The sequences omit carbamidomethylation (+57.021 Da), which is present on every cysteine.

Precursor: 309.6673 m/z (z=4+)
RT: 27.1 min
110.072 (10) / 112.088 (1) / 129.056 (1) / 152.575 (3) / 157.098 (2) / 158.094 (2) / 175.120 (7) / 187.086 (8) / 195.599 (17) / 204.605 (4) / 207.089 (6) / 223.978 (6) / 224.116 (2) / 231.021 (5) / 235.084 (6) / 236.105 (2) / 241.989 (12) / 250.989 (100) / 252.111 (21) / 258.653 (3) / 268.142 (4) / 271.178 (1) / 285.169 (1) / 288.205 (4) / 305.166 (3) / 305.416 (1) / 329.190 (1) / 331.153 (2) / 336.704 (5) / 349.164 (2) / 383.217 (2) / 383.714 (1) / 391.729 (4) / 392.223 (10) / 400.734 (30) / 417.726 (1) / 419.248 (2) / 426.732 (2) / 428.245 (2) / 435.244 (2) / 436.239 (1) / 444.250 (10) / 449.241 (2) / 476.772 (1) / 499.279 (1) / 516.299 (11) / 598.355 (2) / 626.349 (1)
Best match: HNPSQRPMLR (99%)
Chemical formula: C51H86N20O14S
Precursor mass error: +3.9 ppm
Bond coverage: 8 of 9
From protein: Aurora kinase A (AURKA, O14965)
Precursor neutral mass: 1234.640 Da
Order not shown by the fragments: H1-N2
Ions assigned:
- 110.07: imm. H
- 112.09: imm. R-NH3
- 158.09: y1-NH3
- 175.12: y1
- 224.12: a2
- 235.08: b2-NH3
- 252.11: b2
- 258.65: y4^2+
- 271.18: y2-NH3
- 285.17: internal-QR
- 288.21: y2
- 305.17: precursor-H2O^4+
- 305.42: precursor-H2O^4+ isotope
- 331.15: b3-H2O
- 336.70: y5^2+
- 349.16: b3
- 392.22: y6-NH3^2+
- 400.73: y6^2+
- 419.25: y3
- 435.24: y7-H2O^2+
- 444.25: y7^2+
- 516.30: y4

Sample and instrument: The sample was taken from Homo sapiens. Cleaved with trypsin. Fragmentation technique: HCD.